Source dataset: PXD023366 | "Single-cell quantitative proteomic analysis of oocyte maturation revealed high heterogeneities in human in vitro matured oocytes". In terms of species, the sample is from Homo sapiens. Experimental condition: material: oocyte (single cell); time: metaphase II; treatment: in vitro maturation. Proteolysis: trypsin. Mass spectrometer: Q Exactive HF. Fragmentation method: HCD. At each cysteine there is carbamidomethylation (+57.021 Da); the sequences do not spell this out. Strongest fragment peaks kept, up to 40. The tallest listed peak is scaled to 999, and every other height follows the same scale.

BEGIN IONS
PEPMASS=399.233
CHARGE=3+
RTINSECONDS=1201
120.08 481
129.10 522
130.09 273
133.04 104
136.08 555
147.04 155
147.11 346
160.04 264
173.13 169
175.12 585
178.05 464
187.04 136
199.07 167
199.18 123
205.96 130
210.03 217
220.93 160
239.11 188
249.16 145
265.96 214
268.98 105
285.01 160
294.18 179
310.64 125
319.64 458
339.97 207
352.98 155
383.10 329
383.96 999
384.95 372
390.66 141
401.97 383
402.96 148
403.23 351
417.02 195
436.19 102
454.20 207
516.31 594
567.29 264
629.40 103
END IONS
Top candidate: THSQLLIIDR (prob. 99%)
Modifications: none
Elemental formula: C52H90N16O16
Calculated mass: 1194.6721 Da
Intensity explained: 22%
Backbone bonds with an ion: 6 of 9
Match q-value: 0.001
From protein: Syntaxin-binding protein 3 (STXBP3, O00186)
Measured neutral mass: 1194.677 Da
Order not fixed by the main ion series: T1-H2, S3-Q4, I8-D9
Interpreted peaks: 175.12 y1, 239.11 b2, 403.23 y3, 436.19 b4-H2O, 454.20 b4, 516.31 y4, 567.29 b5, 629.40 y5